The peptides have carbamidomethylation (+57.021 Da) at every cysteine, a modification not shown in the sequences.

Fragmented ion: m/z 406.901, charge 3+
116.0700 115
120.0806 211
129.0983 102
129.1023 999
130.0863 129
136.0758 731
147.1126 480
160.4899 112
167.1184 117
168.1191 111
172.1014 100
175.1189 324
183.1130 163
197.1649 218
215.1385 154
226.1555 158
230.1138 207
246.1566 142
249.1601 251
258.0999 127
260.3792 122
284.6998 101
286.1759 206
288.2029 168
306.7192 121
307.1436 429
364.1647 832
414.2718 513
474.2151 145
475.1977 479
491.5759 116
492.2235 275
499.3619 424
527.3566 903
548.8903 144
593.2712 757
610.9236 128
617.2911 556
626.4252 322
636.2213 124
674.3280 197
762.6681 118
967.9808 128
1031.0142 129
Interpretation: KITAIVTQGCK
Certainty: high, 99%
Elemental formula: C52H95N15O16S
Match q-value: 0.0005
Stretches of unproven order: K1-A4
Explained peaks: 129.10: y1-H2O; 527.36: b5; 364.16: y3; 593.27: y5; 414.27: b4; 147.11: y1; 475.20: y4-NH3; 307.14: y2; 499.36: a5; 626.43: b6; 492.22: y4; 230.11: internal TQ; 286.18: internal ITA; 674.33: y6-H2O; 215.14: internal IT; 474.22: y4-H2O; 130.09: y1-NH3

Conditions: The protease here was trypsin. The instrument used was Q Exactive.